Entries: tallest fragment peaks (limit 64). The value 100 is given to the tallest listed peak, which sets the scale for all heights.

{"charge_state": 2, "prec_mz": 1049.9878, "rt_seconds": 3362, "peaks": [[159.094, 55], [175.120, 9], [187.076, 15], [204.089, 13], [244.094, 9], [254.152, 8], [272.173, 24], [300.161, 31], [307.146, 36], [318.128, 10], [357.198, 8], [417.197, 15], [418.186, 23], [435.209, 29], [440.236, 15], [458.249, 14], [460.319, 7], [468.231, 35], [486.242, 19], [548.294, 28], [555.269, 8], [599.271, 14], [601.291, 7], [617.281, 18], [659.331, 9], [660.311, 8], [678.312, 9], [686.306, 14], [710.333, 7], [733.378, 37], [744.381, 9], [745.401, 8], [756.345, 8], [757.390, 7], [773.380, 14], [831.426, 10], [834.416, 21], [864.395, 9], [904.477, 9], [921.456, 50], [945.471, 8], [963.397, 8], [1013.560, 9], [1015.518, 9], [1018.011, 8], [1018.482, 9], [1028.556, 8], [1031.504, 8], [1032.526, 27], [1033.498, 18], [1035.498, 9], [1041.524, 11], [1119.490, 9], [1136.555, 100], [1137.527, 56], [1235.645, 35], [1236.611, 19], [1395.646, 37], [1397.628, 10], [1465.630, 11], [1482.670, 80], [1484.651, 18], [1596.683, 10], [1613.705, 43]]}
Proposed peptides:
  EGLWMSC[+57.0215]VSQSTGQIQC[+57.0215]K | very high, 99%
Modifications: carbamidomethylation on C7 and carbamidomethylation on C17
Chemical formula: C86H139N25O30S3
Calculated mass: 2097.9282 Da
Precursor mass error: +15.7 ppm
Intensity explained: 62%
Cleavages seen: 12 of 17
From protein: Claudin-1 (CLDN1, O95832)
Measured neutral mass: 2097.961 Da
Cleavage: one end was not made by the enzyme
Explained peaks:
159.09  Imm-W
187.08  b2
300.16  b3
307.15  y2
318.13  int(WM)
357.20  int(GLW)
417.20  y3-H2O
418.19  y3-NH3
435.21  y3
468.23  b4-H2O
486.24  b4
548.29  y4
599.27  b5-H2O
617.28  b5
659.33  y5-NH3
686.31  b6-H2O
733.38  y6
834.42  y7
921.46  y8
963.40  b8
1031.50  y9-H2O
1119.49  y10-NH3
1136.56  y10
1395.65  y12
1465.63  y13-NH3
1482.67  y13
1596.68  y14-NH3
1613.71  y14

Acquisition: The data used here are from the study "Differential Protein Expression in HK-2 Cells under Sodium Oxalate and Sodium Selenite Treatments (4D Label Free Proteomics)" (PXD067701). Source organism: Homo sapiens. Recorded for this sample: strain: HK-2; material: cells. Digestion of the proteins employed trypsin. Tandem mass spectra were obtained on Q Exactive by means of HCD fragmentation.